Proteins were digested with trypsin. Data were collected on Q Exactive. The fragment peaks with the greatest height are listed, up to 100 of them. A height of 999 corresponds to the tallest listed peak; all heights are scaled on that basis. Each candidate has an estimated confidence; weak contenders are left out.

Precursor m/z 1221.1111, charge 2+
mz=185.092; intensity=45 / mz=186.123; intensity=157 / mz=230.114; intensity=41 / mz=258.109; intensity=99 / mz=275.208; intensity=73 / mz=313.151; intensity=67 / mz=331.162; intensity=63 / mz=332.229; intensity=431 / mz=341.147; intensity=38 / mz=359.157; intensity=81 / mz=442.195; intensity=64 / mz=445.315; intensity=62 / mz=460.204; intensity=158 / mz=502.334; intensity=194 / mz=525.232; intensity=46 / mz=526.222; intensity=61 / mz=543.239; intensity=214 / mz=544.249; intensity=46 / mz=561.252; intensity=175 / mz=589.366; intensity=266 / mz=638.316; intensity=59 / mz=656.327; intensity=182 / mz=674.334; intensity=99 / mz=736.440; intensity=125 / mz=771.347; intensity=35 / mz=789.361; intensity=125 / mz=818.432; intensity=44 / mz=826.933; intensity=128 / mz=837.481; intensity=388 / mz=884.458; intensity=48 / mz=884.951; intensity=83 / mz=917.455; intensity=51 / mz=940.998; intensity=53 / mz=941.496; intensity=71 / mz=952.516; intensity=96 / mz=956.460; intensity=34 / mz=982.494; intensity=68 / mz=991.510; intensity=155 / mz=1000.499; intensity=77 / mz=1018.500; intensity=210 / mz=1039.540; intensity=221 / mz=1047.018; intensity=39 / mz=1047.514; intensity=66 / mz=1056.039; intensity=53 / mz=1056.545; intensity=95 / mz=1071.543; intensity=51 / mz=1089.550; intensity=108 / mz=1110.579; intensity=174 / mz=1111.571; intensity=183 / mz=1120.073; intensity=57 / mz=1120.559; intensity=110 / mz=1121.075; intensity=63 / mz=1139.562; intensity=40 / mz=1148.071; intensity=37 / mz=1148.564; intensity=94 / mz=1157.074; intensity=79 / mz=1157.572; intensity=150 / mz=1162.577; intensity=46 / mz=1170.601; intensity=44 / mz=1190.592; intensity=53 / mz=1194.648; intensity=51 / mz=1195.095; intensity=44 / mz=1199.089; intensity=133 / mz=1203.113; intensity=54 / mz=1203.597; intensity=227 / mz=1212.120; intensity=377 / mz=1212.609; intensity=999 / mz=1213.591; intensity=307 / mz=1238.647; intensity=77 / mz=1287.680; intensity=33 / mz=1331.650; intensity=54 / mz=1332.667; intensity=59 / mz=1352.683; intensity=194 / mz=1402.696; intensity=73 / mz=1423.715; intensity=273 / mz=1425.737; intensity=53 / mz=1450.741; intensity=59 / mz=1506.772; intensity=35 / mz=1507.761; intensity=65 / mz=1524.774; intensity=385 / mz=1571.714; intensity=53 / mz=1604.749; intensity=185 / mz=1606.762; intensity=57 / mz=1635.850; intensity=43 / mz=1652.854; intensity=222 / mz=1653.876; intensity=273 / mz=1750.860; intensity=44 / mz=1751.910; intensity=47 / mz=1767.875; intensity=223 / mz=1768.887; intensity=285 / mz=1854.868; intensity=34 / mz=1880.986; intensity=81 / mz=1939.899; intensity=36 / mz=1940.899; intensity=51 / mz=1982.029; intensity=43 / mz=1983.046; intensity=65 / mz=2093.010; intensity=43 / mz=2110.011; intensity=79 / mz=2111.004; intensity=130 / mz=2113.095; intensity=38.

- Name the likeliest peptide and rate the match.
  TTQETIDKTANQASDTFSGIGKK, probability 0.99

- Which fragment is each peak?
  185.09,b2-H2O
186.12,int(GK)
230.11,int(TQ)
258.11,int(QE)
275.21,y2
313.15,b3-H2O
331.16,b3
332.23,y3
341.15,int(TQE-H2O)
359.16,int(TQE)
442.20,b4-H2O
445.32,y4
460.20,b4
502.33,y5
543.24,b5-H2O
561.25,b5
589.37,y6
656.33,b6-H2O
674.33,b6
736.44,y7
771.35,b7-H2O
789.36,b7
818.43,y16-NH3²⁺
826.93,y16²⁺
837.48,y8
884.46,y17²⁺
917.46,b8
941.00,y18²⁺
941.50,y18²⁺+i
952.52,y9
982.49,y19-H2O²⁺
991.51,y19²⁺
1000.50,b9-H2O
1018.50,b9
1039.54,y10
1047.02,y20-H2O²⁺
1047.51,y20-NH3²⁺
1056.04,y20²⁺
1056.55,y20²⁺+i
1071.54,b10-H2O
1089.55,b10
1110.58,y11
1111.57,y21-NH3²⁺
1120.07,y21²⁺
1139.56,b22-NH3²⁺
1148.07,b22²⁺
1148.56,b22²⁺+i
1170.60,y22²⁺
1203.60,b11
1212.12,precursor-H2O²⁺
1212.61,precursor-NH3²⁺
1238.65,y12
1331.65,b12
1352.68,y13
1402.70,b13
1423.72,y14
1506.77,y15-H2O
1507.76,y15-NH3
1524.77,y15
1604.75,b15
1635.85,y16-NH3
1652.85,y16
1750.86,y17-NH3
1767.88,y17
1768.89,y17+i
1880.99,y18
1939.90,b18
1940.90,b18+i
1982.03,y19
1983.05,y19+i
2093.01,y20-H2O
2110.01,b20
2111.00,b20+i